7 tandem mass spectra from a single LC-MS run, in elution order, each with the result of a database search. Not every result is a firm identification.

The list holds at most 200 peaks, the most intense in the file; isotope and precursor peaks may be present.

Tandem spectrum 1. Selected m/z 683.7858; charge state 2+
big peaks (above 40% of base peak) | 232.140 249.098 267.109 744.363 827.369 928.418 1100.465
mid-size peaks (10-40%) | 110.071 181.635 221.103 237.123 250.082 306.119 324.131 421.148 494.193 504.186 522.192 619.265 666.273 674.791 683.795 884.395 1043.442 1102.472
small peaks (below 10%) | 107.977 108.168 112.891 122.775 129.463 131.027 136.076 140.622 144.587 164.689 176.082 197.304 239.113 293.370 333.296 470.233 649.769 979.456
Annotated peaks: 827.369 is y7; 928.418 is y8; 1100.465 is y10; 249.098 is b2-H2O; 267.109 is b2; 232.140 is y2; 619.265 is y11^2+; 421.148 is b4-H2O; 306.119 is b3-H2O; 110.071 is imm(H); 1043.442 is y9; 324.131 is b3; 522.192 is b5-H2O; 136.076 is imm(Y); 239.113 is a2
Peptide: EHGN[+0.9840]TPGYYDGR [99%]
Intensity explained: 63%; Precursor neutral mass: 1365.557 Da

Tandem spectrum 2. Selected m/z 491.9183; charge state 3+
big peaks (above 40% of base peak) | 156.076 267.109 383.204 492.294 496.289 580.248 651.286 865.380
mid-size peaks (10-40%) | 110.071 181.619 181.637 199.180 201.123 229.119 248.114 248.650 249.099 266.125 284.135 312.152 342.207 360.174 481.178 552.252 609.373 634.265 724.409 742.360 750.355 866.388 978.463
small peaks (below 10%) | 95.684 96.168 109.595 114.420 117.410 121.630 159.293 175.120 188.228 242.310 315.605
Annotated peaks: 156.076 is y1; 383.204 is y3; 651.286 is b7; 865.380 is b9; 267.109 is y2-NH3; 580.248 is b6; 496.289 is y4; 110.071 is imm(H); 266.125 is y2-H2O; 750.355 is b8; 978.463 is b10; 201.123 is internal DL-CO; 481.178 is b5; 866.388 is b9 iso1; 609.373 is y5; 284.135 is y2; 552.252 is a6; 229.119 is internal DL; 248.650 is y4^2+
Peptide: GGDNHVAVDLIVQH [99%]
Intensity explained: 70%; Precursor neutral mass: 1472.733 Da

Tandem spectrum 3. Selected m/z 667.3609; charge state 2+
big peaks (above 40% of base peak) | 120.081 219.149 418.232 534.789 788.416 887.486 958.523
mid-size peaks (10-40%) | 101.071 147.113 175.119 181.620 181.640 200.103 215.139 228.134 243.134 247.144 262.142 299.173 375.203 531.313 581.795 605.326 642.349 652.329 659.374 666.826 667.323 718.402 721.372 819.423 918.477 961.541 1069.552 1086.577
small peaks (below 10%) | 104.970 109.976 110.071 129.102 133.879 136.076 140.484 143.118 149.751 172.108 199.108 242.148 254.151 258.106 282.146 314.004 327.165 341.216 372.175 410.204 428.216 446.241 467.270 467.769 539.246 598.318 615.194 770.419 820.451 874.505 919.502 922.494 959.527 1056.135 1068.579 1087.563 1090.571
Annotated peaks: 219.149 is a2; 958.523 is y9; 534.789 is y10-H2O^2+; 120.081 is imm(F); 788.416 is y7; 887.486 is y8; 418.232 is y4; 1069.552 is y10-NH3; 1086.577 is y10; 375.203 is b3; 247.144 is b2; 531.313 is y5; 101.071 is imm(Q); 262.142 is y2; 659.374 is y6; 228.134 is internal VQ; 147.113 is y1; 299.173 is internal VQA; 642.349 is y6-NH3; 200.103 is internal QA; 446.241 is b4; 129.102 is y1-H2O; 1068.579 is y10-H2O; 959.527 is y9 iso1; 428.216 is internal QAVE; 172.108 is internal QA-CO
Peptide: FVQAVEQLGVDK with an M+1 precursor [99%]
Intensity explained: 63%; Precursor neutral mass: 1332.707 Da (M+1 peak)

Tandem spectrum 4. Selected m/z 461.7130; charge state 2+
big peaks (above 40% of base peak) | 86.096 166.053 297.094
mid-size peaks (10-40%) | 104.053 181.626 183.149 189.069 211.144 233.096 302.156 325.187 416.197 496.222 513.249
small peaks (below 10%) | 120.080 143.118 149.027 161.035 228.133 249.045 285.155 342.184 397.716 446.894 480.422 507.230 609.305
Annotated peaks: 166.053 is y1; 297.094 is y2; 86.096 is imm(L/I); 104.053 is imm(M); 233.096 is y2-CH4SO; 183.149 is internal PI-CO; 416.197 is b4; 189.069 is b2; 496.222 is b5-NH3; 211.144 is internal PI; 513.249 is b5; 302.156 is b3; 325.187 is internal INP; 507.230 is y4; 342.184 is internal PIM; 285.155 is internal GIN; 609.305 is b6-NH3; 228.133 is internal IN
Peptide: MGINPIMM[+15.9949] [98%]
Intensity explained: 84%; Precursor neutral mass: 921.411 Da

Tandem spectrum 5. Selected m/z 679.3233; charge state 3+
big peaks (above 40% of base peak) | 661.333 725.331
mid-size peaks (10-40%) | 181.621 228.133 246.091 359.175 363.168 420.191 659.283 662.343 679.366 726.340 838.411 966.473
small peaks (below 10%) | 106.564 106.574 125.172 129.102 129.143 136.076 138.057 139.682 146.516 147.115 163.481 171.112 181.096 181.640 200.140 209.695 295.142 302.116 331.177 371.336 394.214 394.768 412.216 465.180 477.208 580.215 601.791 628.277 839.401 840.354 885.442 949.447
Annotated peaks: 725.331 is y6; 661.333 is y6-CH4SO; 246.091 is b2; 838.411 is y7; 659.283 is b6; 363.168 is y6^2+; 726.340 is y6 iso1; 359.175 is b3; 966.473 is y8; 228.133 is internal NI; 662.343 is y6-CH4SO iso1; 628.277 is y5; 129.102 is y1-H2O; 412.216 is internal PTNV; 200.140 is internal NI-CO; 840.354 is b8-NH3; 465.180 is internal PGM[+15.9949]Y; 302.116 is internal PGM[+15.9949]; 839.401 is y15^2+; 949.447 is y8-NH3; 331.177 is a3; 147.115 is y1; 136.076 is imm(Y)
Peptide: MNIADNPTNVQLPGM[+15.9949]YNK [90%]
Intensity explained: 71%; Precursor neutral mass: 2034.948 Da

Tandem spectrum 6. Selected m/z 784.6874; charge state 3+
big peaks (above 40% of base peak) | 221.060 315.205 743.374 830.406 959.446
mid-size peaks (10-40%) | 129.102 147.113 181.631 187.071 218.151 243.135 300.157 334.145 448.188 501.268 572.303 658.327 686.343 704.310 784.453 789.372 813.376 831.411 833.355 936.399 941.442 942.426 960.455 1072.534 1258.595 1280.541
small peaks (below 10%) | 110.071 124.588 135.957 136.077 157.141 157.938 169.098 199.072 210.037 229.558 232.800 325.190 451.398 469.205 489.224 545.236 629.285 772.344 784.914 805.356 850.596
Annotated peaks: 830.406 is y9; 315.205 is y3; 959.446 is y10; 221.060 is b2; 743.374 is y8; 1072.534 is y11; 501.268 is y5; 448.188 is b4; 1280.541 is b12; 572.303 is y6; 334.145 is b3; 243.135 is internal EL; 960.455 is y10 iso1; 147.113 is y1; 941.442 is y10-H2O; 789.372 is b7; 658.327 is b6; 831.411 is y9 iso1; 129.102 is y1-H2O; 187.071 is internal GE; 1258.595 is y13; 942.426 is y10-NH3; 686.343 is y7; 813.376 is y9-NH3; 218.151 is y2; 936.399 is b8; 300.157 is internal GEL; 325.190 is internal INP; 489.224 is internal PIMM[+15.9949]; 772.344 is b7-NH3; 545.236 is b5; 169.098 is internal PA
Peptide: M[+31.9898]GINPIMM[+15.9949]SAGELESGNAGEPAK [70%]; alternatively M[+31.9898]GINPIM[+15.9949]MSAGELESGNAGEPAK [20%]
These differ only in where the modification sits.
Precursor neutral mass: 2351.040 Da

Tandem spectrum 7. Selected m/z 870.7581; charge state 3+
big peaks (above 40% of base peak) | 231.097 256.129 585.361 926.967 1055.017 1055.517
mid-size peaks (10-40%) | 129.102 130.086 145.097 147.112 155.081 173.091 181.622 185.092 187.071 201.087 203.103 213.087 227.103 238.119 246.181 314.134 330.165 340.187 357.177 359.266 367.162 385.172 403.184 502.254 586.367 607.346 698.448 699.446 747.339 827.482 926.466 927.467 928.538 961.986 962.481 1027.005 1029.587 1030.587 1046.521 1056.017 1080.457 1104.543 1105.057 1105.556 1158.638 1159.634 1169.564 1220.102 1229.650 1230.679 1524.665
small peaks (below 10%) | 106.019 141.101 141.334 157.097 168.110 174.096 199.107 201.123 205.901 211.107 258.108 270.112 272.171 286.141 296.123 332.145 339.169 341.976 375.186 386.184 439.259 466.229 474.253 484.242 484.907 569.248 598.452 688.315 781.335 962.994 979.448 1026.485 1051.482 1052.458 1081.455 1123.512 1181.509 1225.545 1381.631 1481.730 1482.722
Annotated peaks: 1055.517 is y20^2+ iso1; 585.361 is y5; 926.967 is y17^2+ iso1; 1055.017 is y20^2+; 231.097 is internal TE; 256.129 is b3-H2O; 227.103 is internal PE; 926.466 is y17^2+; 1056.017 is y20^2+ iso2; 385.172 is b4-H2O; 340.187 is internal ELP; 962.481 is y18^2+ iso1; 961.986 is y18^2+; 403.184 is b4; 147.112 is y1; 698.448 is y6; 203.103 is internal TT; 586.367 is y5 iso1; 1029.587 is y9; 213.087 is internal TE-H2O; 928.538 is y8; 246.181 is y2; 185.092 is internal TT-H2O; 173.091 is b2; 357.177 is internal VGEA; 1104.543 is y21^2+; 1158.638 is y10; 359.266 is y3; 1030.587 is y9 iso1; 927.467 is y17^2+ iso2; 130.086 is y1-NH3; 330.165 is internal TEV; 1229.650 is y11; 145.097 is a2; 129.102 is y1-H2O; 155.081 is b2-H2O; 201.087 is internal EA; 699.446 is y6 iso1; 314.134 is internal TTE-H2O; 827.482 is y7; 1159.634 is y10 iso1; 502.254 is b5; 1046.521 is y20-NH3^2+; 187.071 is internal GE; 375.186 is a4; 286.141 is internal EVG; 199.107 is internal PE-CO; 258.108 is internal GEA; 1381.631 is b14; 1481.730 is y13; 1482.722 is y13 iso1; 439.259 is internal PEIV; 332.145 is internal TTE; 688.315 is b7; 484.242 is b5-H2O; 157.097 is internal VG; 174.096 is b2 iso1
Peptide: ATTEVGEAPATTTEAETTELPEIVK and a sodium ion in place of a proton (+21.982 Da), position not fixed by the fragments [90%]
Precursor neutral mass: 2609.252 Da

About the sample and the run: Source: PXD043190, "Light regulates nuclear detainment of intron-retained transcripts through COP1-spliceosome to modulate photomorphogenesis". Species of origin: Arabidopsis thaliana. Experimental condition: genotype: DCS3 overexpression (HA tag); treatment: immunoprecipitation bait DCS3 (HA tag). The enzyme used for digestion was trypsin. How were the spectra acquired? On Orbitrap Fusion, using HCD.